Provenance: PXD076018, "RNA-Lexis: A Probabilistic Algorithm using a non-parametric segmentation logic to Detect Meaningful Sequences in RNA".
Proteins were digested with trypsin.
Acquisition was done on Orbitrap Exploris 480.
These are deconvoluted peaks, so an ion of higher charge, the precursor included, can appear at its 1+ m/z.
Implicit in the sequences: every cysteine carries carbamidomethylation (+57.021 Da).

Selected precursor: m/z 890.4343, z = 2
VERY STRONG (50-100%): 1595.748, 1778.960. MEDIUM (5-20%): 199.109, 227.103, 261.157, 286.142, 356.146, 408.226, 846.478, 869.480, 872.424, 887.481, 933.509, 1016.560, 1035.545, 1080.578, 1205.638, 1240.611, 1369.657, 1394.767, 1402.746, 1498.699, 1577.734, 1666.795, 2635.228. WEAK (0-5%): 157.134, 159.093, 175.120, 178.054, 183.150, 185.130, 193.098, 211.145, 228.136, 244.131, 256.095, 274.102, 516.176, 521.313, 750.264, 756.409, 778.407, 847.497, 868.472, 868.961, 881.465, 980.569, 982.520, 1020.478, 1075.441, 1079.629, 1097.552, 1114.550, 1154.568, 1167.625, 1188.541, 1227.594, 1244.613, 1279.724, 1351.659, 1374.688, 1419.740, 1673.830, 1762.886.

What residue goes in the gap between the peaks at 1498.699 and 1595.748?
A difference of 97.049 is observed; it matches proline (P), residue mass 97.053.

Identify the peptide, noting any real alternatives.
LAPEECFSPLDLFNK (0.99)

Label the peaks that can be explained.
* 157.134 = a2
* 185.130 = b2
* 244.131 = y2-NH3
* 261.157 = y2
* 356.146 = int PEE
* 408.226 = y3
* 516.176 = int PEEC
* 521.313 = y4
* 846.478 = y7
* 933.509 = y8
* 1080.578 = y9
* 1240.611 = y10
* 1369.657 = y11
* 1498.699 = y12
* 1577.734 = y13-H2O
* 1595.748 = y13
* 1666.795 = y14

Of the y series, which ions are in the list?
y2, y3, y4, y7, y8, y9, y10, y11, y12, y13 and y14.

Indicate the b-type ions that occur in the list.
b2.

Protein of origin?
RNA/RNP complex-1-interacting phosphatase (DUSP11, O75319), residues 65 to 79.

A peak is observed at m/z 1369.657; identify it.
m/z 1369.657 is due to y11, that is, the last 11 residues (ECFSPLDLFNK), charge 1+.